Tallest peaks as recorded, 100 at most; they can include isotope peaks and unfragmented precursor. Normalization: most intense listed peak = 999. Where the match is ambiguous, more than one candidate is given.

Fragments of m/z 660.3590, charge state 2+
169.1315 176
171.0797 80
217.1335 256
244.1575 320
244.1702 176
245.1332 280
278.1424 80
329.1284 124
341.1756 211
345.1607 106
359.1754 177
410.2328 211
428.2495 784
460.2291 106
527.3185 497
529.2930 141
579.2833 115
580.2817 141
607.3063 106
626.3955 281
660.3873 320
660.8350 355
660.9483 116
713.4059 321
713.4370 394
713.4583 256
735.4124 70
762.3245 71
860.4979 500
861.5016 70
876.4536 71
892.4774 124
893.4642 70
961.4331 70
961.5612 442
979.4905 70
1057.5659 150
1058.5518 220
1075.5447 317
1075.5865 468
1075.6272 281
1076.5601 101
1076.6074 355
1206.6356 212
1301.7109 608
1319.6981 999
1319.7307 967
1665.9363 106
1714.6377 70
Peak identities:
ion	m/z
y(2)	244.1702
y(4)	428.2495
y(5)	527.3185
y(6)	626.3955
y(7)	713.4059
y(8)	860.4979
y(9)	961.5612
y(10)	1075.5865
y(11)	1206.6356
b(2)	245.1332
b(3)	359.1754
b(4)	460.2291
b(5)	607.3063
b(8)	892.4774
y(4)-H2O	410.2328
y(10)-H2O	1057.5659
y(10)-H2O 2+	529.2930
b(10)-H2O	1058.5518
a(2)	217.1335
y(8) iso1	861.5016
Potential peptides:
  IMNTFSVVPSPK	99%
Modifications: none | Formula: C60H98N14O17S | Mass error: +6.0 ppm | Cleavages seen: 9 of 11 | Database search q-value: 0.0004 | Observed mass: 1318.703 Da

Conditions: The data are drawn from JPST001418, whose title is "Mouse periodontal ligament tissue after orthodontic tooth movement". Sample origin: Mus musculus. Proteolytic enzyme: trypsin. The spectra were recorded on TripleTOF 5600.